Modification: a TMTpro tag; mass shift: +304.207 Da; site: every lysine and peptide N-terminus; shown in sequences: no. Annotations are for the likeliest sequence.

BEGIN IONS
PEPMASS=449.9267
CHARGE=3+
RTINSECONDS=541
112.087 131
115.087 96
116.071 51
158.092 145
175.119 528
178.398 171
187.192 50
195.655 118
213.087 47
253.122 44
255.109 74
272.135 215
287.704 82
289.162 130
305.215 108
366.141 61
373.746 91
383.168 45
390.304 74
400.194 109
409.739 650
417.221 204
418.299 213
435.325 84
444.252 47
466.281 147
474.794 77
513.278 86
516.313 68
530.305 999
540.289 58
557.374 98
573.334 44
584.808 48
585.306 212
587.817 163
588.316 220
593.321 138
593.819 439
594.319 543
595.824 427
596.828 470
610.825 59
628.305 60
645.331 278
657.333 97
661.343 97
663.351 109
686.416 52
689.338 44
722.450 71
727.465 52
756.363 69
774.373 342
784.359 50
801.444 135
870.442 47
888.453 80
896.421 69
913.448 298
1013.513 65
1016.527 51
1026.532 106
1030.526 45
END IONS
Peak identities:
175.119  y1 +R
289.162  y2 +N
417.221  y3 +Q
530.305  y4 +L
645.331  y5 +D
774.373  y6 +E
418.299  b1 +I
287.704  b2++ +R
409.739  b4++ +ED
466.281  b5++ +L
158.092  y1-NH3
272.135  y2-NH3
400.194  y3-NH3
513.278  y4-NH3
628.305  y5-NH3
756.363  y6-H2O
913.448  y7-NH3
557.374  b2-NH3
686.416  b3-NH3
801.444  b4-NH3
390.304  a1
444.252  parent-NH3+++
112.087  imm. R-NH3
305.215  whole tag
Call: IREDLQNR
Match probability: 99%
Other candidates: n/a
Elemental formula: C50[13C]7H99N17[15N]2O18
Theoretical neutral mass: 1346.7591 Da
Backbone bonds with an ion: 7 of 7
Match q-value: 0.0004
Neutral mass: 1346.758 Da

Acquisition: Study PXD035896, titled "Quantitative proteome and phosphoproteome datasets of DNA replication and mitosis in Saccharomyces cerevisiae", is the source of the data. The specimen is from Saccharomyces cerevisiae. The study profiles proteome and phosphoproteome changes during S-phase progression and mitotic arrest in budding yeast. Triplicate cultures were synchronized in G1 with alpha factor and released into fresh medium (harvested at 30 and 40 min, early and late S-phase) or into nocodazole (harvested at 90 min, mitotic arrest). Samples were multiplexed with TMT isobaric tags. Cells harvested by centrifugation, rinsed with 20% TCA, digested, TMT-labelled and multiplexed; proteome and phosphopeptide-enriched fractions analysed on Orbitrap Fusion Lumos and Orbitrap Eclipse. Sample details: strain: W303; material: cells; genotype: wild type; medium: YEPD (yeast extract, peptone, glucose); method: TMT isobaric labelling. Peptides were generated by digestion with trypsin. Fragmentation technique: HCD.